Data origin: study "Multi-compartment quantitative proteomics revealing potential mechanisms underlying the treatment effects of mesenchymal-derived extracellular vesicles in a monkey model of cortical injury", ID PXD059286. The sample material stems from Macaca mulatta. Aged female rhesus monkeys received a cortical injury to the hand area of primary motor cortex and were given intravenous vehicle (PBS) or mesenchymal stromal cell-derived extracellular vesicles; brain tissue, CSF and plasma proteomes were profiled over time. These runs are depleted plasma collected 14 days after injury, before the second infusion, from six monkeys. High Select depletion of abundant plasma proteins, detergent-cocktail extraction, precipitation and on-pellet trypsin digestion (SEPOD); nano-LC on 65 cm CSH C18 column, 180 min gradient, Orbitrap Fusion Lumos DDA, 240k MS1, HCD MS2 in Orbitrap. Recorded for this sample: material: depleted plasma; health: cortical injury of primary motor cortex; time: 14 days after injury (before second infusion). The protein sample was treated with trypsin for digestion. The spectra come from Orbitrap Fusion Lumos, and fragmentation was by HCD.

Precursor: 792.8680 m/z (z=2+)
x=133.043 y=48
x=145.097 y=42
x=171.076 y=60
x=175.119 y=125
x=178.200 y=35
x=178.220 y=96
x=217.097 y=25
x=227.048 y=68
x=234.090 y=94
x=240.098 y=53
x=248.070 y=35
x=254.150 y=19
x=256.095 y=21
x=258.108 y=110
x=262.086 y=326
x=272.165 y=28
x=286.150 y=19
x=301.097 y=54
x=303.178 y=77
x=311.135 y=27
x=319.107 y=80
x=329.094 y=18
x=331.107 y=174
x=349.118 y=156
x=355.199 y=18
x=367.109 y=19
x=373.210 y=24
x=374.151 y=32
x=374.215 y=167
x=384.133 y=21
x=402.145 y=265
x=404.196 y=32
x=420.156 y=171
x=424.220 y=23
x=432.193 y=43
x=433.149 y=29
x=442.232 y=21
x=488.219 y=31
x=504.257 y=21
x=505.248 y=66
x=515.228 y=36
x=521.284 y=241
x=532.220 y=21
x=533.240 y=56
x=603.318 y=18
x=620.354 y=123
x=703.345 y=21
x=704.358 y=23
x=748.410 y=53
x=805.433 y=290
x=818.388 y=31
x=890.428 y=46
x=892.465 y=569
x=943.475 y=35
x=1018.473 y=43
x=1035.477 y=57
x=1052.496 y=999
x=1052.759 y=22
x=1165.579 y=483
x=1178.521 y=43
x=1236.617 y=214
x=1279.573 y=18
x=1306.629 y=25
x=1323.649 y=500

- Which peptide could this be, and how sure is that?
  1. TC(+57.02)SALC(+57.02)SGQVFAQR	99%

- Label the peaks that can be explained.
    175.119 y1
  303.178 y2
  374.215 y3
  521.284 y4
  620.354 y5
  748.410 y6
  805.433 y7
  892.465 y8
  1052.496 y9
  1165.579 y10
  1236.617 y11
  1323.649 y12
  262.086 b2
  349.118 b3
  420.156 b4
  533.240 b5
  286.150 y2-NH3
  504.257 y4-NH3
  1035.477 y9-NH3
  1306.629 y12-NH3
  331.107 b3-H2O
  402.145 b4-H2O
  515.228 b5-H2O
  234.090 a2
  505.248 a5
  248.070 internal C(+57.02)S
  301.097 internal C(+57.02)SA-H2O
  319.107 internal C(+57.02)SA
  432.193 internal C(+57.02)SAL
  433.149 internal C(+57.02)SGQ
  133.043 Imm-C(cam)